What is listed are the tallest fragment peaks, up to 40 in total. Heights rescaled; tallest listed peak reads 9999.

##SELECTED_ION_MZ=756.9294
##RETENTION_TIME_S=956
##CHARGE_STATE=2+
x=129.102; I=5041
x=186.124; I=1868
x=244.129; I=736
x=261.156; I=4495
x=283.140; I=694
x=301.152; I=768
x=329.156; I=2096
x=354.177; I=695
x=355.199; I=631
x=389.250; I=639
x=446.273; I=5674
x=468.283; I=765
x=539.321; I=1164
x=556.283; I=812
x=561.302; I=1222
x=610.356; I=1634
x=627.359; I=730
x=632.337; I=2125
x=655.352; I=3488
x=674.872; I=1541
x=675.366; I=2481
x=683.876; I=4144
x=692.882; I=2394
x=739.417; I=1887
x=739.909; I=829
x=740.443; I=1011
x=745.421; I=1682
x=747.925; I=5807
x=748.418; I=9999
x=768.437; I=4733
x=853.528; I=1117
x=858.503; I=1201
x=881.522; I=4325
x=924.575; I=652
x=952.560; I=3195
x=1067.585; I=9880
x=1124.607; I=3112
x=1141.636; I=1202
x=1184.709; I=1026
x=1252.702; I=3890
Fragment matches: 129.102 y1-H2O; 186.124 internal GK; 244.129 y2-NH3; 261.156 y2; 301.152 internal DGK; 329.156 b3; 389.250 y3; 446.273 y4; 556.283 b5; 561.302 y5; 627.359 a6; 632.337 y6; 655.352 b6; 674.872 b13-H2O(2+); 675.366 b13-NH3(2+); 683.876 b13(2+); 740.443 a7; 745.421 y7; 747.925 precursor-H2O(2+); 748.418 precursor-NH3(2+); 768.437 b7; 853.528 a8; 858.503 y8; 881.522 b8; 952.560 b9; 1067.585 b10; 1124.607 b11; 1184.709 y11; 1252.702 b12
Likeliest peptide: RGDNLVIIADGKNK (99%)
Calculated monoisotopic mass: 1511.8420 Da; Share of listed intensity explained: 88%; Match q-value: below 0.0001; Protein match: alpha-L-fucosidase (Amuc_0392, B2UNB9); Taxon: Akkermansia muciniphila; Precursor neutral mass: 1511.844 Da; Residues the ladder does not order: R1-D3, N4-L5

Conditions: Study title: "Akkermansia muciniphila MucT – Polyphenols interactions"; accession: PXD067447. The sample was sourced from Akkermansia muciniphila ATCC BAA-835. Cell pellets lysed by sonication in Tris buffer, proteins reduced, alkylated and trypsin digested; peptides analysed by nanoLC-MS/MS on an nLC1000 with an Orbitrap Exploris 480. Sample conditions: strain: MucT (ATCC BAA-835); material: cells; medium: basal medium; treatment: vehicle control; time: 12 h. Digest: trypsin. Run on Orbitrap Exploris 480, fragmented with HCD.